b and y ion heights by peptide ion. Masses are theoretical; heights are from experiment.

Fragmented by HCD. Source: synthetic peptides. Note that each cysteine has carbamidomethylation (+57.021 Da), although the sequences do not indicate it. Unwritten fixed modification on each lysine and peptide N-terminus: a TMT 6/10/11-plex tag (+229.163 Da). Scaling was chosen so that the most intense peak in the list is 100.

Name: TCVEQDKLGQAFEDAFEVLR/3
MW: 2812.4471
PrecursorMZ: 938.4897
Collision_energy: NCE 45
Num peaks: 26
175.1190 77 y1
288.2030 13 y2
331.2179 29 b1
387.2714 29 y3
491.2485 47 b2
516.3140 8 y4
590.3170 23 b3
660.3551 20 b7^2
663.3824 7 y5
716.8972 5 b8^2
719.3596 30 b4
734.4196 100 y6
745.4079 12 b9^2
809.4372 20 b10^2
844.9557 12 b11^2
847.4181 10 b5
849.4465 17 y7
926.5120 3 y14^2
962.4451 55 b6
978.4891 7 y8
983.0112 3 b13^2
1040.5247 18 b14^2
1125.5575 10 y9
1196.5946 12 y10
1381.6747 15 y12
1494.7587 5 y13

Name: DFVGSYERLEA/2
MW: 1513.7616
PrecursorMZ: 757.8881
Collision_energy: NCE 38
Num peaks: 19
219.0975 3 y2
332.1816 2 y3
345.1971 100 b1
488.2827 28 y4
492.2656 47 b2
591.3340 34 b3
592.3009 26 b8^2
617.3253 5 y5
648.3555 29 b4
648.8429 4 b9^2
713.3642 12 b10^2
735.3875 48 b5
780.3887 5 y6
867.4207 4 y7
898.4508 15 b6
924.4421 20 y8
1023.5106 9 y9
1027.4934 15 b7
1170.5790 33 y10

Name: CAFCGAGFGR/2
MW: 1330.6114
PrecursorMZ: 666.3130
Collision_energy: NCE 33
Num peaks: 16
175.1190 97 y1
232.1404 7 y2
390.2009 74 b1
436.2303 15 y4
461.2380 39 b2
564.2889 35 y6
608.3064 40 b3
724.3195 41 y7
768.3370 41 b4
825.3585 76 b5
871.3879 48 y8
896.3956 39 b6
942.4250 85 y9
953.4171 100 b7
1100.4855 42 b8
1157.5070 31 b9

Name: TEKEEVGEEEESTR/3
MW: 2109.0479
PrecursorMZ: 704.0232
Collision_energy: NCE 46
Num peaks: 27
175.1190 100 y1
276.1666 19 y2
331.2179 27 b1
363.1987 56 y3
409.2628 10 b3^2
460.2605 35 b2
473.7841 29 b4^2
492.2412 40 y4
538.3054 71 b5^2
587.8396 17 b6^2
616.3503 41 b7^2
621.2839 32 y5
680.8716 44 b8^2
745.3929 28 b9^2
750.3264 24 y6
809.9142 9 b10^2
825.9047 4 y12^2
874.4355 4 b11^2
879.3690 5 y7
936.3905 28 y8
968.4754 4 b13^2
1035.4589 20 y9
1075.6035 6 b5
1164.5015 12 y10
1231.6935 1 b7
1293.5441 6 y11
1360.7361 1 b8

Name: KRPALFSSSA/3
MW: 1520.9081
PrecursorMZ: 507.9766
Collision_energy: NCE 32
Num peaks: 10
177.0870 69 y2
264.1190 6 y3
294.2177 2 b1^2
372.2682 5 b2^2
456.3132 4 b4^2
512.8552 19 b5^2
586.3894 38 b6^2
629.9055 72 b7^2
673.4214 100 b8^2
716.9374 42 b9^2

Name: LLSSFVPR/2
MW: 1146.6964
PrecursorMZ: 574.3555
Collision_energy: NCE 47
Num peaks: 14
175.1190 82 y1
272.1717 100 y2
303.1739 1 y5^2
343.2543 85 b1
371.2401 11 y3
456.3383 38 b2
518.3085 6 y4
543.3704 39 b3
605.3406 7 y5
630.4024 71 b4
692.3726 10 y6
777.4708 22 b5
805.4567 14 y7
876.5392 3 b6

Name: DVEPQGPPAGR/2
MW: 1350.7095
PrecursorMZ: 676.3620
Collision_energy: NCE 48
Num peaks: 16
175.1190 26 y1
232.1404 7 y2
303.1775 2 y3
345.1971 100 b1
400.2303 8 y4
444.2656 39 b2
497.2831 19 y5
554.3045 18 y6
573.3082 74 b3
670.3609 6 b4
682.3631 2 y7
779.4158 40 y8
798.4195 9 b5
855.4410 15 b6
908.4584 3 y9
1007.5269 12 y10